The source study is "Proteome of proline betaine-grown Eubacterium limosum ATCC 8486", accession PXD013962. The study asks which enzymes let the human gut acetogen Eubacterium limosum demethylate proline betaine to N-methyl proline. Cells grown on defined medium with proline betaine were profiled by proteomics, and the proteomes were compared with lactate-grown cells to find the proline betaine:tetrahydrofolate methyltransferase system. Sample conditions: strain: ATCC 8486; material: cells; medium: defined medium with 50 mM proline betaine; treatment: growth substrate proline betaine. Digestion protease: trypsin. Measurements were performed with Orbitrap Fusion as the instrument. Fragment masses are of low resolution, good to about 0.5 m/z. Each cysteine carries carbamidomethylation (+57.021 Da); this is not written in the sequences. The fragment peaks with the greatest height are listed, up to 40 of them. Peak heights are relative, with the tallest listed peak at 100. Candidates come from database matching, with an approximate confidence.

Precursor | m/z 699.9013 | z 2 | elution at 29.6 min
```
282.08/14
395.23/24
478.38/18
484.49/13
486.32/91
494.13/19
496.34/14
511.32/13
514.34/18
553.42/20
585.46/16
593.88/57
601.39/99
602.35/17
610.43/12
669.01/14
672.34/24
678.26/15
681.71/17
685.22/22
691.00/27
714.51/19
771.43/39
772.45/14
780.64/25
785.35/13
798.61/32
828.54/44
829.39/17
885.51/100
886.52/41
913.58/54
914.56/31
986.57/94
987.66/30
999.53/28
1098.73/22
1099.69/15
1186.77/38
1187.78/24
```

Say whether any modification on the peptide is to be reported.
Nope.

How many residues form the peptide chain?
Length: 14 residues.

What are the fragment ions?
  486.32 y4
  601.39 y5
  714.51 y6
  771.43 y7
  828.54 y8
  885.51 y9
  986.57 y10
  494.13 y10 2+
  1099.69 y11
  1186.77 y12
  593.88 y12 2+
  514.34 b5
  798.61 b9
  913.58 b10
  395.23 b4-H2O
  496.34 b5-H2O
  553.42 b6-H2O
  610.43 b7-H2O
  691.00 parent-H2O 2+
  602.35 y5 M+1
  772.45 y7 M+1
  829.39 y8 M+1
  886.52 y9 M+1
  914.56 b10 M+1
  987.66 y10 M+1
  1187.78 y12 M+1

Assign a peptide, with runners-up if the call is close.
IVSITGGGIDPLTR [0.99]

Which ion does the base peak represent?
m/z 885.51 is assigned as y9, that is, the last 9 residues (GGGIDPLTR), charge 1+.

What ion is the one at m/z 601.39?
At m/z 601.39: y5, corresponding to the last 5 residues (DPLTR), charge 1+.

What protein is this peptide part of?
PTS glucitol/sorbitol transporter subunit IIB (B2M23_04055, A0AAC9W1J6), residues 29 to 42.

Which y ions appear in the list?
y4, y5, y6, y7, y8, y9, y10, y11 and y12.